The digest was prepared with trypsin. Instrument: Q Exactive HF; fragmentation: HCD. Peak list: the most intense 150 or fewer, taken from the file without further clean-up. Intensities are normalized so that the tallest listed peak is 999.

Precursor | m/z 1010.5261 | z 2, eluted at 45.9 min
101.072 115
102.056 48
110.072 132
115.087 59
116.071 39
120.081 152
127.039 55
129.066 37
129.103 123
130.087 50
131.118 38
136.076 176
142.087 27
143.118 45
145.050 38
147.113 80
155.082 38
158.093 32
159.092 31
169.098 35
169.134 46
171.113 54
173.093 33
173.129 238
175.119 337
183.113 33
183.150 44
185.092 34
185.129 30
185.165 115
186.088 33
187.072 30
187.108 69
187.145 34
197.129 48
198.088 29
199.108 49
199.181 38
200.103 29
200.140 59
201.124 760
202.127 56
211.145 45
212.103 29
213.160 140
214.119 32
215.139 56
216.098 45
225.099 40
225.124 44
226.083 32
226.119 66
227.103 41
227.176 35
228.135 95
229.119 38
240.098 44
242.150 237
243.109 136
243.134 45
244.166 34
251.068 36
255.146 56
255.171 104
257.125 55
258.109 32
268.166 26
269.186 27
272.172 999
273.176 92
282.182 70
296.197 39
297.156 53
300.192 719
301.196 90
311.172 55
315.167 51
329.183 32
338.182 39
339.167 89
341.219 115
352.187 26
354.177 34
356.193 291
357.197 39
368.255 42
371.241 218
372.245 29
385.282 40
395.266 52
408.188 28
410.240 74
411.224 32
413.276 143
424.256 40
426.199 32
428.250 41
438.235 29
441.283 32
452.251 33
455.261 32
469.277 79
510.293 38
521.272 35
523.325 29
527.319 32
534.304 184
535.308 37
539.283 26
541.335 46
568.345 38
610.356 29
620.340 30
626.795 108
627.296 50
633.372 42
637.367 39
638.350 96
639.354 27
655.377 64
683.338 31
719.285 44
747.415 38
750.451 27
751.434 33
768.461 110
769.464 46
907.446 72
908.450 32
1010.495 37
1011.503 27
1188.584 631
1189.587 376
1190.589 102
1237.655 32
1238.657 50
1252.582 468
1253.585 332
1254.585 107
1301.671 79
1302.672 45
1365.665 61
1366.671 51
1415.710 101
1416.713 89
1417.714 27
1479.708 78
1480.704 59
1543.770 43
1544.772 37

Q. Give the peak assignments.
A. y1 175.119; y2 272.172; y3 371.241; y4 534.304; y5 633.372; y6 747.415; y7 907.446; y10 1252.582; y10^2+ 626.795; y11 1365.665; y11^2+ 683.338; y12 1479.708; b2 201.124; b3 300.192; b4 413.276; b5 541.335; b6 655.377; b7 768.461; y1-NH3 158.093; y2-NH3 255.146; y10-CH4SO 1188.584; y11-CH4SO 1301.671; y12-CH4SO 1415.710; y13-CH4SO 1543.770; b2-H2O 183.113; b3-H2O 282.182; b4-H2O 395.266; b5-H2O 523.325; b6-H2O 637.367; b6-NH3 638.350; b7-H2O 750.451; b7-NH3 751.434; a2 173.129; a4 385.282; int. VP-CO 169.134; int. PT-CO 171.113; int. LP-CO 183.150; int. LV-CO 185.165; int. VP 197.129; int. PT 199.108; int. NL-CO 200.140; int. LP 211.145; int. LV 213.160; int. NV 214.119; int. NL 228.135; int. LQ 242.150; int. QN 243.109; int. VLQ 341.219; int. LQN 356.193; int. VLQN 455.261; int. LQNL 469.277; int. PTM(ox)C(cam)NV 719.285; imm(Q) 101.072; imm(Y) 136.076; b2 isotope 202.127; y2 isotope 273.176; b3 isotope 301.196; int. LQN isotope 357.197; y3 isotope 372.245; y4 isotope 535.308; y10^2+ isotope 627.296; b6-NH3 isotope 639.354; b7 isotope 769.464; y7 isotope 908.450; y10-CH4SO isotope 1189.587; y10-CH4SO 2nd isotope 1190.589; y10 isotope 1253.585; y10 2nd isotope 1254.585; y11-CH4SO isotope 1302.672; y11 isotope 1366.671; y12-CH4SO isotope 1416.713; y12-CH4SO 2nd isotope 1417.714; y12 isotope 1480.704; y13-CH4SO isotope 1544.772

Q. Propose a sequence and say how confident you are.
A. SLVLQNLPTM(ox)C(cam)NVYVPR - secure, 99%